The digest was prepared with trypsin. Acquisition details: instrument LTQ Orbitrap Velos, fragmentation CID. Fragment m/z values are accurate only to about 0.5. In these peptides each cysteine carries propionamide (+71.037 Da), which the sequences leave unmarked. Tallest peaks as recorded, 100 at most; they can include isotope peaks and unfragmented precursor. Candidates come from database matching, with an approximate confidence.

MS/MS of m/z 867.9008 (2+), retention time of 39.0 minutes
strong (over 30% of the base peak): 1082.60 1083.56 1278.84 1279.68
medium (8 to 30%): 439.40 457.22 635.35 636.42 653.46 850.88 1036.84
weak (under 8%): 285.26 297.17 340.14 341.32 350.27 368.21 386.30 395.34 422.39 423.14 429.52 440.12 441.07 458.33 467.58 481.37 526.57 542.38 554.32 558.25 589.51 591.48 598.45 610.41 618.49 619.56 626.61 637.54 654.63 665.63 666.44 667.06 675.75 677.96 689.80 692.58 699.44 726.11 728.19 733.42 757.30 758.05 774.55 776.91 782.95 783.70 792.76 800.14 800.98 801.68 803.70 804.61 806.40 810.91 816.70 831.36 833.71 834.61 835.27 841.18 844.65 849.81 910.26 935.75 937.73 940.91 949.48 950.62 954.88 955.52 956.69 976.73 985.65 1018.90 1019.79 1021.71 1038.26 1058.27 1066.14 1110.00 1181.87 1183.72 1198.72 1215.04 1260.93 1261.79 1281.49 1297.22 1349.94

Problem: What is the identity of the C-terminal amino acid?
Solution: D (aspartate).

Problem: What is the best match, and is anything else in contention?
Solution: AVNTAPVPGQTPHDESD 0.99

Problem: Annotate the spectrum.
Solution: 699.44 y6; 985.65 y9 +GQT; 1082.60 y10 +P; 1278.84 y12 +PV; 285.26 b3 +AVN; 386.30 b4 +T; 457.22 b5 +A; 554.32 b6 +P; 653.46 b7 +V; 935.75 b10 +PGQ; 1036.84 b11 +T; 368.21 b4-H2O; 439.40 b5-H2O; 635.35 b7-H2O; 636.42 b7-NH3; 458.33 b5 13C; 637.54 b7-NH3 13C; 654.63 b7 13C; 1083.56 y10 13C; 1279.68 y12 13C

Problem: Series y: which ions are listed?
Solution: y6, y9, y10 and y12.

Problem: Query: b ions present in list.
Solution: b3, b4, b5, b6, b7, b10 and b11.

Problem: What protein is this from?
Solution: Synaptotagmin-7 (SYT7, O43581), residues 79 to 95.

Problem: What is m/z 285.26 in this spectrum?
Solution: Ion b3 is the peak at m/z 285.26: the first 3 residues (AVN), charge 1+.